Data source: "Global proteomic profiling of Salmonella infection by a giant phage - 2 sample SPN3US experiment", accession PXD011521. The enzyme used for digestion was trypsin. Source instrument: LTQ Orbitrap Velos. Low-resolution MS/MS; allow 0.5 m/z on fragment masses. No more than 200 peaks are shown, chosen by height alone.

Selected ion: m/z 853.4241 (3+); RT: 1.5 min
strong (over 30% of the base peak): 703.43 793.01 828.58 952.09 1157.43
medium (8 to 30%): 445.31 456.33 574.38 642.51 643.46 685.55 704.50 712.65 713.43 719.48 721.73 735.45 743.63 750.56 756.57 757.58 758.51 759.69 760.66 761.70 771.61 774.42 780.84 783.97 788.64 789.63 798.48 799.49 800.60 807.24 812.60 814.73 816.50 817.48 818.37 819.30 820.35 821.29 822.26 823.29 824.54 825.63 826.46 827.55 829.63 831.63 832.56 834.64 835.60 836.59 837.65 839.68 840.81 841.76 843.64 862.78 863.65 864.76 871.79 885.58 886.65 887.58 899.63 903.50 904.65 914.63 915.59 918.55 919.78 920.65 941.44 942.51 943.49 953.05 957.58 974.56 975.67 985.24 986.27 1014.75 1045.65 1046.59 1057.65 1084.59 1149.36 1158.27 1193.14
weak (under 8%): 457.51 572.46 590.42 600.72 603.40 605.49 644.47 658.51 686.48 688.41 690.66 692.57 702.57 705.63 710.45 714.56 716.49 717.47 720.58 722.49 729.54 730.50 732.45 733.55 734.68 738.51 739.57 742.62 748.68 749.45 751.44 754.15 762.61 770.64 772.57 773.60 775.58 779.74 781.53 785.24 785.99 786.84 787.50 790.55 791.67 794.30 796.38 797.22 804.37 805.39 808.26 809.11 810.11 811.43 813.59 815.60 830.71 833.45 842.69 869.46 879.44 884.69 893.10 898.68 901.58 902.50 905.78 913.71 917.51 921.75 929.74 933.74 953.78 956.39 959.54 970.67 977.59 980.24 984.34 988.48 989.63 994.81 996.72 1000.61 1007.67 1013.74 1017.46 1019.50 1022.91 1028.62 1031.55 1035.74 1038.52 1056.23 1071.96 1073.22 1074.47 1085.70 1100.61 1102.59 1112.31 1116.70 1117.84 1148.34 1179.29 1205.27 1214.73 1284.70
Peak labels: {"445.31": "y4+", "574.38": "y5+ +E", "703.43": "y6+ +E", "816.50": "y7+ +L", "903.50": "y8+ +S", "974.56": "y9+ +A", "1045.65": "y10+ +A", "1116.70": "y11+ +A", "1084.59": "b10+", "1284.70": "b12+ +EA", "757.58": "b15++ +SAA", "793.01": "b16++ +A", "828.58": "b17++ +A", "1057.65": "b21++", "1157.43": "b23++ +QA", "798.48": "y7-H2O+", "824.54": "b8-H2O+", "704.50": "y6+ iso1", "817.48": "y7+ iso1", "825.63": "b8-H2O+ iso1", "904.65": "y8+ iso1", "975.67": "y9+ iso1", "1046.59": "y10+ iso1", "1085.70": "b10+ iso1", "1117.84": "y11+ iso1"}
Likeliest peptide: VTQQNASLVE[+14.0157]EASAAAASLEEQAAR
Estimated confidence: very low
Other candidates: VTQQNASLVEE[+14.0157]ASAAAASLEEQAAR, very low
These differ only in where the modification sits.
Neutral mass: 2557.250 Da